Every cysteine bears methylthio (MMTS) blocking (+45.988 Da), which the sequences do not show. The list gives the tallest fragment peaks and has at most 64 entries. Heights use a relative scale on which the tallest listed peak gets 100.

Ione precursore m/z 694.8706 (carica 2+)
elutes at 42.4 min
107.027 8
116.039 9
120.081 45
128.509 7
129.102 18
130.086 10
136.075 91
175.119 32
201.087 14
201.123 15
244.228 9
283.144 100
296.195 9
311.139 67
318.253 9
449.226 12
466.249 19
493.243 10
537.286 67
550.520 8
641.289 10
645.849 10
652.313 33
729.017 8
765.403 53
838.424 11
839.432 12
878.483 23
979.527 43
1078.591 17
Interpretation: FYVTIIDAPGHR (very strong, 99%)
Elemental formula: C65H97N17O17
Calculated monoisotopic mass: 1387.7248 Da
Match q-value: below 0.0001
Protein's organism: Diaphorina citri
Labelled peaks: {"283.144": "a2", "136.075": "imm Y", "311.139": "b2", "537.286": "y5", "765.403": "y7", "120.081": "imm F", "979.527": "y9", "652.313": "y6", "175.119": "y1", "878.483": "y8", "466.249": "y4", "1078.591": "y10", "201.123": "int. VT", "449.226": "y4-NH3", "493.243": "b4-H2O"}

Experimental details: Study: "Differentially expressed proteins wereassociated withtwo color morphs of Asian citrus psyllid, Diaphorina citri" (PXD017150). Species sampled: Diaphorina citri. Peptides were produced with trypsin as the protease. Spectra were acquired on Q Exactive.